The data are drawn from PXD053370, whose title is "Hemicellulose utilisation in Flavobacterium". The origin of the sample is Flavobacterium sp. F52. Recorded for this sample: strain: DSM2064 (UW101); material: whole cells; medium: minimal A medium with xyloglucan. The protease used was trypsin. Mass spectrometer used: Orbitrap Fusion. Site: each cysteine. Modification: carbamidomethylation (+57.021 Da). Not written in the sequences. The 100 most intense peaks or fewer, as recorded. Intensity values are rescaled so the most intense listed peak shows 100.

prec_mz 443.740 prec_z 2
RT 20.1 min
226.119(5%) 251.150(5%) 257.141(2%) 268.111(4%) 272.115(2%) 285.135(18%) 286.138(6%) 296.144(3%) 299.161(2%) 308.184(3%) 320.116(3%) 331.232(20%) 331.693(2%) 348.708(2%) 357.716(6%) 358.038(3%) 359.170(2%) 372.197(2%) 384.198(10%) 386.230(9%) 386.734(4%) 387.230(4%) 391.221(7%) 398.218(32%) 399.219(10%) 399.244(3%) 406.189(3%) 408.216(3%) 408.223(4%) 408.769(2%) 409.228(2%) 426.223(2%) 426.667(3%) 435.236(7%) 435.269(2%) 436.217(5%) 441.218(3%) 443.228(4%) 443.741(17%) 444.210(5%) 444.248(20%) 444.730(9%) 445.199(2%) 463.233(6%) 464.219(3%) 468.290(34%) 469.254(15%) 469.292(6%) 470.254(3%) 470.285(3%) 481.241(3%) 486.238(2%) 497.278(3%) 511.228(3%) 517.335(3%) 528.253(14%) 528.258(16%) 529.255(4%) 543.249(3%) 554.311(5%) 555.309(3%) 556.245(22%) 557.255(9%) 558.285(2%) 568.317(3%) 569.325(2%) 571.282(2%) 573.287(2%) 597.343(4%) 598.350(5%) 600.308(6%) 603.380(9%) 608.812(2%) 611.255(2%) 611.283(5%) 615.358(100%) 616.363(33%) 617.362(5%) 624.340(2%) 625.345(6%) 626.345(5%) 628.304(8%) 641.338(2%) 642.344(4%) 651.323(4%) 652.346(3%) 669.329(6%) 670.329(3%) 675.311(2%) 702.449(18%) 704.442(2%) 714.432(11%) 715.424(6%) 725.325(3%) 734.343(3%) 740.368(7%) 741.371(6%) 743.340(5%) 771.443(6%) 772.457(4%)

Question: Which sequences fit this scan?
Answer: DGVFHIAK
Probability: 99%

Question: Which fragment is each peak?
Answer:
| m/z | ion |
|---|---|
| 615.36 | y5 |
| 468.29 | y4 |
| 616.36 | y5 13C |
| 398.22 | int. FHI |
| 556.25 | b5 |
| 331.23 | y3 |
| 443.74 | prec++ |
| 469.25 | int. FHIA |
| 528.25 | a5 |
| 714.43 | y6 |
| 399.22 | int. FHI 13C |
| 384.20 | int. VFH |
| 386.23 | y7++ |
| 435.24 | prec-NH3++ |
| 740.37 | b7 |
| 669.33 | b6 |
| 771.44 | y7 |
| 741.37 | b7 13C |
| 357.72 | y6++ |
| 469.29 | y4 13C |
| 617.36 | y5 13C2 |
| 386.73 | y7++ 13C |
| 529.26 | a5 13C |
| 651.32 | b6-H2O |
| 470.25 | int. FHIA 13C |
| 441.22 | int. GVFH |
| 308.18 | y5++ |
| 670.33 | b6 13C |
| 641.34 | a6 |

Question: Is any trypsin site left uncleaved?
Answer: No.

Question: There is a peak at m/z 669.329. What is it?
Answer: Peak m/z 669.329 -> b6: the first 6 residues (DGVFHI), charge 1+.

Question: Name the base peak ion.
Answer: The ion y5 gives the peak at m/z 615.358; it corresponds to the last 5 residues (FHIAK), charge 1+.